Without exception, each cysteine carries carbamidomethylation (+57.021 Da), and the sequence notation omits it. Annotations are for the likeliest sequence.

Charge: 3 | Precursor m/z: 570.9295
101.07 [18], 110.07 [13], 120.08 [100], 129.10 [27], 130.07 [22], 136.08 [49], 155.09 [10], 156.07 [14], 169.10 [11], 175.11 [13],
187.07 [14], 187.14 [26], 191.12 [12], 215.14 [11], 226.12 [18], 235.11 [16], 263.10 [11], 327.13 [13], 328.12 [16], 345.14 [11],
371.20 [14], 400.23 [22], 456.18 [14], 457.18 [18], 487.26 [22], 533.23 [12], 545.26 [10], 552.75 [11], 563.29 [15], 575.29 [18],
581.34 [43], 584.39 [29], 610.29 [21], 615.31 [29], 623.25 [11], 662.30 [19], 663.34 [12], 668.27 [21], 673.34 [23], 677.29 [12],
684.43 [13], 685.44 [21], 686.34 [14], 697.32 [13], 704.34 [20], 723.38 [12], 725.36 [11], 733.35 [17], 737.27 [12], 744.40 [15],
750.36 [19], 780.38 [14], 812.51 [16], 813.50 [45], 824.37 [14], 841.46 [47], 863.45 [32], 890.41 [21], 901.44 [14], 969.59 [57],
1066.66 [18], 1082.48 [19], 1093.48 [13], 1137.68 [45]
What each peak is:
- y4, 400.23
- y5, 487.26
- y6, 673.34
- y10^2, 545.26
- b6, 737.27
- Y immonium, 136.08
ID: NQYDTDVTTWSPAGR - 90%
Mods: none
Calculated monoisotopic mass: 1709.7645 Da
Mass error: +1.3 ppm
Share of listed intensity explained: 10%
Bond coverage: 5 of 14
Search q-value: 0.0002
Source protein: Proteasome subunit alpha type (E6C27_scaffold82G005560, A0A5A7VC66)
Residues: 4-18
Species: Cucumis melo
Precursor neutral mass: 1709.767 Da
Order taken from the database: N1-T5, V7-T9, P12-R15

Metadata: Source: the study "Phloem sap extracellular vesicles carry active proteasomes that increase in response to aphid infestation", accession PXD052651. Species of origin: Cucumis melo var. momordica. Recorded for this sample: material: phloem sap extracellular vesicles. Protein cleavage by trypsin. The instrument in this experiment was TripleTOF 5600.